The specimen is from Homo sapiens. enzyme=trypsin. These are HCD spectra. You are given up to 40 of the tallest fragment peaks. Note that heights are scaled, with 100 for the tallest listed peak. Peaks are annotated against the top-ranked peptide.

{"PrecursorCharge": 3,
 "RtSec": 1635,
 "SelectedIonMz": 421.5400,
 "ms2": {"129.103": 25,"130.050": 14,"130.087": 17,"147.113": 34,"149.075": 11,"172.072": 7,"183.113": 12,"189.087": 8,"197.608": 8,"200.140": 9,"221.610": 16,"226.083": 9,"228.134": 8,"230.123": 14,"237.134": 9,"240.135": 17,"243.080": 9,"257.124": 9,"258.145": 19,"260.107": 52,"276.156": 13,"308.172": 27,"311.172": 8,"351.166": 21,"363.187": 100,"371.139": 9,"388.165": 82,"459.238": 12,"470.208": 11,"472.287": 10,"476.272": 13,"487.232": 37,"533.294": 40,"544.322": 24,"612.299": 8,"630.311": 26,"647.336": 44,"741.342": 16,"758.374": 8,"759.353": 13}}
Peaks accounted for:
147.113 y1 +K
276.156 y2 +E
363.187 y3 +S
476.272 y4 +L
533.294 y5 +G
647.336 y6 +N
260.107 b2 +MQ
388.165 b3 +Q
487.232 b4 +V
129.103 y1-H2O
130.087 y1-NH3
258.145 y2-H2O
230.123 y4-NH3(2+)
630.311 y6-NH3
758.374 y7-H2O
759.353 y7-NH3
243.080 b2-NH3
371.139 b3-NH3
470.208 b4-NH3
459.238 a4
172.072 internal-NG
200.140 internal-QV-CO
228.134 internal-QV
257.124 internal-QQ
Top candidate: MQQVENGLSEK, near certain, 99%
Modified residues: none
Chemical formula: C51H87N15O20S
Theoretical neutral mass: 1261.5973 Da
Intensity explained: 74%
Bonds covered: 9 of 10
Source protein: Plasma serine protease inhibitor (SERPINA5, P05154)
Position in protein: 275-285
Observed mass: 1261.598 Da